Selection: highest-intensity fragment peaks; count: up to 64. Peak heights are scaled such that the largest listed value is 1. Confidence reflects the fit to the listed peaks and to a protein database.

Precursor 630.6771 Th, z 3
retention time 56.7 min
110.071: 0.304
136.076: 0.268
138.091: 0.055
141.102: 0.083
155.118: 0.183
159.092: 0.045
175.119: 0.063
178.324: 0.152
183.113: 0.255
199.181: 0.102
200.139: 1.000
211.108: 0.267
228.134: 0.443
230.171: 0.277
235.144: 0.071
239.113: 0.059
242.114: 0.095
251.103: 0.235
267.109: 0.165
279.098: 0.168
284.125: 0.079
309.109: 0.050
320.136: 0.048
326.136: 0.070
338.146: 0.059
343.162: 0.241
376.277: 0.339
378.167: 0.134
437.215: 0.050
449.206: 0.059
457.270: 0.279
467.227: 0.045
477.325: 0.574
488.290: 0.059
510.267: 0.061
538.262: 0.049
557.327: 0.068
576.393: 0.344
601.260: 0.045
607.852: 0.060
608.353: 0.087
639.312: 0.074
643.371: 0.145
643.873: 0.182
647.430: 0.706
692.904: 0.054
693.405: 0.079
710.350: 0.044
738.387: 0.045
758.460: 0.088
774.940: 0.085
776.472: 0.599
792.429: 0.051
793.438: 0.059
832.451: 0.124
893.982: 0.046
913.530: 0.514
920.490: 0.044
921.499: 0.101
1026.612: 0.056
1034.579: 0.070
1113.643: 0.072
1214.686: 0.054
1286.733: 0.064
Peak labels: 376.277 [y1], 477.325 [y2], 576.393 [y3], 647.430 [y4], 776.472 [y5], 913.530 [y6], 457.270 [y6^2], 1026.612 [y7], 1113.643 [y8], 557.327 [y8^2], 1214.686 [y9], 607.852 [y9^2], 643.371 [y10^2], 692.904 [y11^2], 228.134 [b2], 343.162 [b3], 758.460 [y5-H2O], 211.108 [b2-NH3], 326.136 [b3-NH3], 200.139 [a2], 239.113 [int(HE-CO)], 251.103 [int(DY-CO)], 267.109 [int(HE)], 279.098 [int(DY)], 320.136 [int(HEA-H2O)], 338.146 [int(HEA)], 378.167 [int(DYV)], 437.215 [int(HEAV)], 449.206 [int(DYVA)], 467.227 [int(SIHE)], 110.071 [imm(H)], 136.076 [imm(Y)], 230.171 [cleaved tag], 608.353 [y9^2 M+1], 643.873 [y10^2 M+1], 693.405 [y11^2 M+1]
Proposed peptides: {"NLDYVATSIHEAVTK(+229.16)": 0.99}
Formula: C81[13C]4H137N20[15N]O27; Calculated monoisotopic mass: 1889.0097 Da; Bonds covered: 13 of 14; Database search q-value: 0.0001; Source protein: Aspartate aminotransferase, cytoplasmic (GOT1, P17174); Position in protein: 397-411; Order not fixed by the main ion series: N1-L2

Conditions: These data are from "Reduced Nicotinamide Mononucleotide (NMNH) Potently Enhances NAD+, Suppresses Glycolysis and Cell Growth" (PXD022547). The sample was taken from Homo sapiens. Sample conditions: material: cultured cells. Peptides were generated by digestion with trypsin. The mass spectrometer used was Orbitrap Fusion Lumos, with HCD as the fragmentation method.